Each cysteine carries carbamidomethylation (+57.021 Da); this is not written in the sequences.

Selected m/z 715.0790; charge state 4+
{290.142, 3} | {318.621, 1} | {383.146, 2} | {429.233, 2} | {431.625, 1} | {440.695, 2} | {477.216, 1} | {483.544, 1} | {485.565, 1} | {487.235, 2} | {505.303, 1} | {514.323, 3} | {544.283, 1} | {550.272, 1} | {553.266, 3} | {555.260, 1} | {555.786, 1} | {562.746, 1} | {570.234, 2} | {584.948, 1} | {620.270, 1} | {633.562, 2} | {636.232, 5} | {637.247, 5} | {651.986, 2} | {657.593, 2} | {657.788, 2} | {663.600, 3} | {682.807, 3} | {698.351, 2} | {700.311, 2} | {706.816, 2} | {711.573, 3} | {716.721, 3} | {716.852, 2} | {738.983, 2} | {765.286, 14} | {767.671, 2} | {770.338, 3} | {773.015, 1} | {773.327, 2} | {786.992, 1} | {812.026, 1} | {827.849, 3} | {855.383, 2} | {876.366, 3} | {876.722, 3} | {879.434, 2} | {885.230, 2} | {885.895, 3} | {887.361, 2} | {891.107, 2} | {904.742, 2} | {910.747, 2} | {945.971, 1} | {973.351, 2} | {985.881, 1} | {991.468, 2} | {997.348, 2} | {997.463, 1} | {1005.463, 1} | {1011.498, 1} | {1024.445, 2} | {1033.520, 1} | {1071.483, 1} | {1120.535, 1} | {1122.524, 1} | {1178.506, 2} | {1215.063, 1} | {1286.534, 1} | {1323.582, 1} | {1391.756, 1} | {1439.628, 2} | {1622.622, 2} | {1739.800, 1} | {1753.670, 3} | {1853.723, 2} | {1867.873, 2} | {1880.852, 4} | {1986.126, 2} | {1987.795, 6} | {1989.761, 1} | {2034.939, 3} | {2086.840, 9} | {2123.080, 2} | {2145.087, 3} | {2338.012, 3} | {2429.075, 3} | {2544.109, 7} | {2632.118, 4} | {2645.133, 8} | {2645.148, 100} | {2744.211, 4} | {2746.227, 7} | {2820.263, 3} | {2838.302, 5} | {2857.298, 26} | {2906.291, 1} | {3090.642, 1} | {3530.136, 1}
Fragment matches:
ion	m/z
y2	290.142
y5	636.232
y5++	318.621
y6	765.286
y6++	383.146
y8	991.468
y16	1987.795
y17	2086.840
y18+++	738.983
y20	2429.075
y21	2544.109
y22	2645.133
y23	2744.211
b4	429.233
b18+++	698.351
y16-NH3++	985.881
prec	2857.298
Possible peptides:
  LVTDLTKVHTECCHGDLLECADDR 90%
Molecular formula: C116H189N35O43S3
Precursor error: +1.0 ppm
Intensity explained: 27%
Protein match: Albumin (ALB, P02768)
Location: 258-281
Protein's organism: Homo sapiens
Observed mass: 2856.287 Da
Order not shown by the fragments: L5-T6, H9-D16, C20-D22, D23-R24

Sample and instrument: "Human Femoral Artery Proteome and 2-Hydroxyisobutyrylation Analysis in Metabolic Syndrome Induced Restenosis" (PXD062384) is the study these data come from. The material is from Homo sapiens. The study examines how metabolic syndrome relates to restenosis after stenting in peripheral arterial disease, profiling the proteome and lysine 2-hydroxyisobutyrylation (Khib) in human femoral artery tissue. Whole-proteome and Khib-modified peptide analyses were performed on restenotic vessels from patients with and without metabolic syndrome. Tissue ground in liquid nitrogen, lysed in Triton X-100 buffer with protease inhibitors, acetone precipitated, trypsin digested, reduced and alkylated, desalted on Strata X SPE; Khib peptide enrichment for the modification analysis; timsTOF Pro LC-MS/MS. Digestion protease: trypsin. Measured on timsTOF Pro. These are deconvoluted peaks, so an ion of higher charge, the precursor included, can appear at its 1+ m/z.